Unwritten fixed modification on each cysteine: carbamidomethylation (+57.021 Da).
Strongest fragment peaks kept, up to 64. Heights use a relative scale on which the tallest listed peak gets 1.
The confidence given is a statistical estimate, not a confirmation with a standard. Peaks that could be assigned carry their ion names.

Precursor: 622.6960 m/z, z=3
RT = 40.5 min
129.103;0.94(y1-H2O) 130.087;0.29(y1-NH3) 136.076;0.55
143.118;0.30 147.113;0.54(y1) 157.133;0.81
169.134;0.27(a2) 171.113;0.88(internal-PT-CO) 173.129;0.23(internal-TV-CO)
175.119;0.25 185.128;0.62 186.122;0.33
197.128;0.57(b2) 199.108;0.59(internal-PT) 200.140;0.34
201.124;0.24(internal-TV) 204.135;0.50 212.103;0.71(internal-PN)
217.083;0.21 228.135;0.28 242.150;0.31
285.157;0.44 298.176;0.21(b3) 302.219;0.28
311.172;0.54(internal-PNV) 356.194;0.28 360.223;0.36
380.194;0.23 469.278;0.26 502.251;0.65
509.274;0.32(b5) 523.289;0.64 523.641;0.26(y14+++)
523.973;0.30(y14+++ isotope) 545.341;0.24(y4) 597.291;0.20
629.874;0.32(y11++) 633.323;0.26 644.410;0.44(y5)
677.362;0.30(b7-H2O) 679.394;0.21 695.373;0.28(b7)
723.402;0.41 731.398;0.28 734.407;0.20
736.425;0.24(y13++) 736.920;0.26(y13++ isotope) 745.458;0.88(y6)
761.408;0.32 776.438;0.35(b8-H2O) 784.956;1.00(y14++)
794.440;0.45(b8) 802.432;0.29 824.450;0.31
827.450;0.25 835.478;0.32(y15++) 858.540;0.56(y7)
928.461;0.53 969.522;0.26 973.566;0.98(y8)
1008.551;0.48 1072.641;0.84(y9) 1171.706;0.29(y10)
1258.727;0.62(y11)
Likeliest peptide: VPTPNVSVVDLTVRLEK
ID confidence: 0.98
Elemental formula: C83H144N22O26 | Mass error: +2.1 ppm | Explained intensity: 57% | Cleavages seen: 13 of 16 | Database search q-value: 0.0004

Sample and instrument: Proteolysis: trypsin. Tandem mass spectra were obtained on Q Exactive HF by means of HCD fragmentation.